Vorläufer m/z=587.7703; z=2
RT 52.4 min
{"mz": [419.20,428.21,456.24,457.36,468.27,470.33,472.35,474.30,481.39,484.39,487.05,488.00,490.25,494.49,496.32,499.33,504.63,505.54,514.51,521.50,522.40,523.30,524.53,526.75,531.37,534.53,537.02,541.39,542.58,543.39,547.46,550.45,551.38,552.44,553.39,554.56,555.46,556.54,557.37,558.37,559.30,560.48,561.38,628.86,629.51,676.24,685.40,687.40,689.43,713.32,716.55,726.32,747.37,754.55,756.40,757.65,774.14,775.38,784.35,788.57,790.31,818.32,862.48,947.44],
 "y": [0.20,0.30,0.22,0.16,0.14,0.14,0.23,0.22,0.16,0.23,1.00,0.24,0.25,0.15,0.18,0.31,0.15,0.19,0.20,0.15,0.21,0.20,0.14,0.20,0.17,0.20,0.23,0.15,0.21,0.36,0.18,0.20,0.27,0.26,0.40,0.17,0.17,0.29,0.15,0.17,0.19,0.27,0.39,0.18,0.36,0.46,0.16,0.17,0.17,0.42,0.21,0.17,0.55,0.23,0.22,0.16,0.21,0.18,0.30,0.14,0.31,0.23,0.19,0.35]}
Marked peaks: y3 419.20, y4 490.25, y5 561.38, y6 676.24, y7 747.37, y8 818.32, b4 428.21, b5 499.33, b7 685.40, b8 756.40
Proposed peptide: (+42.01)-SLNAADAADER [99%]
Theoretical neutral mass: 1173.5262 Da | Cleavages seen: 6 of 10 | Observed mass: 1173.526 Da

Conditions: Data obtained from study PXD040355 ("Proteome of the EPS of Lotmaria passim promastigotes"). Sample conditions: organism: Lotmaria passim; material: extracellular polymeric substances with extracellular vesicles from promastigotes; time: late-log phase; extract: 100,000 x g ultracentrifugation pellet, in-gel trypsin digest. Digestion protease: trypsin. Data were collected with CID fragmentation on LTQ Orbitrap Velos. Fragment tolerance: 0.5 m/z.